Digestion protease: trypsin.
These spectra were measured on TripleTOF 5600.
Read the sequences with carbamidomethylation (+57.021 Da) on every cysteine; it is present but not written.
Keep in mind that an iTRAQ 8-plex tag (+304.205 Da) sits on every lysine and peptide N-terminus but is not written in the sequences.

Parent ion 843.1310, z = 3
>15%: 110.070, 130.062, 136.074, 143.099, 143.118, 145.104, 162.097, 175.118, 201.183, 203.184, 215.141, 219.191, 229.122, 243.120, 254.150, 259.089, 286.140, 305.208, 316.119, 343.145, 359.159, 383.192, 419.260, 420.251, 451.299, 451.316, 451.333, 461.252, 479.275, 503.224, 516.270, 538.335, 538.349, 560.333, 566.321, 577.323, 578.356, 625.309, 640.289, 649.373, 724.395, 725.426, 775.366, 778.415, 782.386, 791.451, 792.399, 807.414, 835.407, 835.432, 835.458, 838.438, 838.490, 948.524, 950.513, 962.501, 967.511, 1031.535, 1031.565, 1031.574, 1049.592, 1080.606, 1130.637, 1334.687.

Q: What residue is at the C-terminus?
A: Residue: lysine (K).

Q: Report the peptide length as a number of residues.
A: Number of residues: 18.

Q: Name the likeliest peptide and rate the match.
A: SSVAEGLTVEGILENWSK [very strong, 99%]

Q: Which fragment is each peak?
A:
m/z 286.14: internal VEG
m/z 451.32: y1+
m/z 479.28: b2+
m/z 538.35: y2+
m/z 560.33: b3-H2O+
m/z 578.36: b3+
m/z 649.37: b4+
m/z 778.42: b5+
m/z 835.46: b6+
m/z 948.52: b7+
m/z 967.51: y5+
m/z 1031.57: b8-H2O+
m/z 1049.59: b8+
m/z 1080.61: y6+
m/z 1130.64: b9-H2O+
m/z 1334.69: b11+

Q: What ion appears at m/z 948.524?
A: m/z 948.524 = b7+; the first 7 residues (SSVAEGL), charge 1+.

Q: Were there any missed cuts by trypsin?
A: None were missed.

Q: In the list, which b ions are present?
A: b2, b3, b4, b5, b6, b7, b8 and b11.